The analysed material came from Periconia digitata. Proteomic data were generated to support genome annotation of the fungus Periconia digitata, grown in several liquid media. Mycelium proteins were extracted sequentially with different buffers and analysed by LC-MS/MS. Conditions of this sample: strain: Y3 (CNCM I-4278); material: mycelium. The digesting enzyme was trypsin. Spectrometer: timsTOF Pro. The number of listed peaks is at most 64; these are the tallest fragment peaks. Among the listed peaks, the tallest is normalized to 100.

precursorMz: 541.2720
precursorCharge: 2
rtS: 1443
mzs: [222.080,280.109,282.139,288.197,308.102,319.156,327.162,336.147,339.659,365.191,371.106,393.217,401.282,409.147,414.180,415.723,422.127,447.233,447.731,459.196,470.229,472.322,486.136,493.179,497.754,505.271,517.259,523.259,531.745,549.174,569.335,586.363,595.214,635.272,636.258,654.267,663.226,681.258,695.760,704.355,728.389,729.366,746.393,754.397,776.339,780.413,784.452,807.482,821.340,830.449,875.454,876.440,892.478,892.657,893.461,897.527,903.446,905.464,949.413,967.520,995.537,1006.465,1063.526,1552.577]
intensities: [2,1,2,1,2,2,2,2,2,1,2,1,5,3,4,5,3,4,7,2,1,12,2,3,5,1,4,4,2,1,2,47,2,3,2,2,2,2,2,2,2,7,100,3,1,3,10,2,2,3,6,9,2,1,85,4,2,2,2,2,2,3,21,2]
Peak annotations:
280.109 internal FC(+57.02)-CO
288.197 y2
308.102 internal FC(+57.02)
336.147 b3
365.191 y6-NH3^2+
401.282 y3
447.233 y7^2+
459.196 internal C(+57.02)NAL
472.322 y4
493.179 internal FC(+57.02)NA
497.754 y8^2+
569.335 y5-NH3
586.363 y5
681.258 b6
729.366 y6-NH3
746.393 y6
776.339 b7-H2O
876.440 y7-NH3
893.461 y7
First choice: STFC(+57.02)NALLR
Probability correct: 99%
Mods: carbamidomethylation on C4
Bonds covered: 7 of 8
Protein match: Dynamin-type G domain-containing protein (PDIGIT_LOCUS5686, A0A9W4XIA1)
Organism: Periconia digitata
Order not shown by the fragments: L8-R9